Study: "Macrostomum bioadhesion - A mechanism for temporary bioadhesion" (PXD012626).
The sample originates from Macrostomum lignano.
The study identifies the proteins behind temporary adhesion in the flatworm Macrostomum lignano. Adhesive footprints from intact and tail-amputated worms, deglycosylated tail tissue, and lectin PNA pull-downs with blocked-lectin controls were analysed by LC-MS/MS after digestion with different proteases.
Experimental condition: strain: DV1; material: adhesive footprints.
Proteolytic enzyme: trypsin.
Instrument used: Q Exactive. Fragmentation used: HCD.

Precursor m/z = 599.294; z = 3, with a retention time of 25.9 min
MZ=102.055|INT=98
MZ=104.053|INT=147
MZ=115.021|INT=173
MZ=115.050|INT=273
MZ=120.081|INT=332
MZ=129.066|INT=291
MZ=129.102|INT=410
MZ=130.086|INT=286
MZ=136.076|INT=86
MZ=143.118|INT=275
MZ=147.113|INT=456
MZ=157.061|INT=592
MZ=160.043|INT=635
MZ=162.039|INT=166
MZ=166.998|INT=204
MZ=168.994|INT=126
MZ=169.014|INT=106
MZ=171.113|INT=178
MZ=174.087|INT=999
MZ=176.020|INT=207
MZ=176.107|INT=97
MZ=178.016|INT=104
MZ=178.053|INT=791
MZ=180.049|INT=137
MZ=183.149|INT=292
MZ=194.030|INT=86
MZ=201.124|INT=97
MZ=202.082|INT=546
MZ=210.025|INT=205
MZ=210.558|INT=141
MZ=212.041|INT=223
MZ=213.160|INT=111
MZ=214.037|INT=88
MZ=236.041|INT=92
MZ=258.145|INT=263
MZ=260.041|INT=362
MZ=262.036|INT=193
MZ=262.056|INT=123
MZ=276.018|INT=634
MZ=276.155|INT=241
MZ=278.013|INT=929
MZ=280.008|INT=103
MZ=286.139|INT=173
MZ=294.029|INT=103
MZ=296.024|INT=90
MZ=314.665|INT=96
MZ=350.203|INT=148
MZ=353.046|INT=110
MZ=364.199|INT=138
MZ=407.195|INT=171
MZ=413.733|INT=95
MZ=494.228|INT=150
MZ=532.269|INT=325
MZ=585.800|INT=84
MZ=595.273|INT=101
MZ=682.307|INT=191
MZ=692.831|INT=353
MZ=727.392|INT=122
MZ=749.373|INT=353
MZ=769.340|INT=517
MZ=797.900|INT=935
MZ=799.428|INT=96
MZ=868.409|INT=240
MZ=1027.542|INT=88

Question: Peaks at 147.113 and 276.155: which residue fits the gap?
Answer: With a residue mass of 129.043, glutamate (E) matches the gap of 129.042.

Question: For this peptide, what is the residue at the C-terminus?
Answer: Lysine, i.e. K.

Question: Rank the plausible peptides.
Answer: NSPIC(+57.02)RTVVSSTSMEK (high, 99%)

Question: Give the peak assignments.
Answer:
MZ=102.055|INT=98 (immonium E)
MZ=104.053|INT=147 (immonium M)
MZ=115.021|INT=173 (n/a)
MZ=115.050|INT=273 (n/a)
MZ=120.081|INT=332 (n/a)
MZ=129.066|INT=291 (n/a)
MZ=129.102|INT=410 (y1-H2O)
MZ=130.086|INT=286 (y1-NH3)
MZ=136.076|INT=86 (n/a)
MZ=143.118|INT=275 (n/a)
MZ=147.113|INT=456 (y1)
MZ=157.061|INT=592 (n/a)
MZ=160.043|INT=635 (n/a)
MZ=162.039|INT=166 (n/a)
MZ=166.998|INT=204 (n/a)
MZ=168.994|INT=126 (n/a)
MZ=169.014|INT=106 (n/a)
MZ=171.113|INT=178 (n/a)
MZ=174.087|INT=999 (a2)
MZ=176.020|INT=207 (n/a)
MZ=176.107|INT=97 (n/a)
MZ=178.016|INT=104 (n/a)
MZ=178.053|INT=791 (n/a)
MZ=180.049|INT=137 (n/a)
MZ=183.149|INT=292 (n/a)
MZ=194.030|INT=86 (n/a)
MZ=201.124|INT=97 (n/a)
MZ=202.082|INT=546 (b2)
MZ=210.025|INT=205 (n/a)
MZ=210.558|INT=141 (n/a)
MZ=212.041|INT=223 (n/a)
MZ=213.160|INT=111 (n/a)
MZ=214.037|INT=88 (n/a)
MZ=236.041|INT=92 (n/a)
MZ=258.145|INT=263 (y2-H2O)
MZ=260.041|INT=362 (n/a)
MZ=262.036|INT=193 (n/a)
MZ=262.056|INT=123 (n/a)
MZ=276.018|INT=634 (n/a)
MZ=276.155|INT=241 (y2)
MZ=278.013|INT=929 (n/a)
MZ=280.008|INT=103 (n/a)
MZ=286.139|INT=173 (n/a)
MZ=294.029|INT=103 (n/a)
MZ=296.024|INT=90 (n/a)
MZ=314.665|INT=96 (n/a)
MZ=350.203|INT=148 (n/a)
MZ=353.046|INT=110 (n/a)
MZ=364.199|INT=138 (n/a)
MZ=407.195|INT=171 (y3)
MZ=413.733|INT=95 (n/a)
MZ=494.228|INT=150 (y4)
MZ=532.269|INT=325 (y14+++)
MZ=585.800|INT=84 (n/a)
MZ=595.273|INT=101 (y5)
MZ=682.307|INT=191 (y6)
MZ=692.831|INT=353 (y12++)
MZ=727.392|INT=122 (PIC(+57.02)RTV internal)
MZ=749.373|INT=353 (y13++)
MZ=769.340|INT=517 (y7)
MZ=797.900|INT=935 (y14++)
MZ=799.428|INT=96 (n/a)
MZ=868.409|INT=240 (y8)
MZ=1027.542|INT=88 (b9)